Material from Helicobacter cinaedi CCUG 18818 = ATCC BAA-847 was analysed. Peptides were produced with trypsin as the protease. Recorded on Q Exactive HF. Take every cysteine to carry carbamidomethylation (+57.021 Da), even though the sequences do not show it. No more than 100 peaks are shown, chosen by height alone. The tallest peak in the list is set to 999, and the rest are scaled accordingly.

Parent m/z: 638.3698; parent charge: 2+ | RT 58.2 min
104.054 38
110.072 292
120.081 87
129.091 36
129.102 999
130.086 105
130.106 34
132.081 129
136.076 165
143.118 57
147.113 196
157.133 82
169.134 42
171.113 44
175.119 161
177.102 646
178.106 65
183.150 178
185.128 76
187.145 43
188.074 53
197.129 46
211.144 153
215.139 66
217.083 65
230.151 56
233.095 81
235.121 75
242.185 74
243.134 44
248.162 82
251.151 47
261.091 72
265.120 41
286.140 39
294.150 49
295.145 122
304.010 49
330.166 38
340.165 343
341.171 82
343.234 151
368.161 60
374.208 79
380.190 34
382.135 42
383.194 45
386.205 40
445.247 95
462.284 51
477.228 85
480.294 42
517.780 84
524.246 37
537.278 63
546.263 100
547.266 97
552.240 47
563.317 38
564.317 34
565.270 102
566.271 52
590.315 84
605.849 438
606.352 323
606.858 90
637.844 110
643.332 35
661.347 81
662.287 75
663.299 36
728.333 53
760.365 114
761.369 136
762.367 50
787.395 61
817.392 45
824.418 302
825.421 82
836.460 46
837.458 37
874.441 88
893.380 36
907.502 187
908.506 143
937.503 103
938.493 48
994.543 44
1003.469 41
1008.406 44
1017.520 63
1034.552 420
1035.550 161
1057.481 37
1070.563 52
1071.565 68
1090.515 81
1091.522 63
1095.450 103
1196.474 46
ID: IKPLYALNDTK
Confidence: 99%
Modified residues: none | Chemical formula: C59H98N14O17 | Monoisotopic mass: 1274.7234 Da | Backbone bonds with an ion: 8 of 10 | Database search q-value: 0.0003 | Residues the ladder does not order: I1-K2, N8-D9
Assigned peaks: 129.10 = y1-H2O; 130.09 = y1-NH3; 130.11 = y1-H2O isotope; 136.08 = immonium Y; 147.11 = y1; 230.15 = y2-H2O; 242.19 = b2; 248.16 = y2; 374.21 = internal PLY; 445.25 = internal PLYA; 477.23 = y4; 517.78 = y9^2; 590.32 = y5; 643.33 = y6-H2O; 661.35 = y6; 824.42 = y7; 825.42 = y7 isotope; 937.50 = y8; 1017.52 = y9-NH3; 1034.55 = y9; 1035.55 = y9 isotope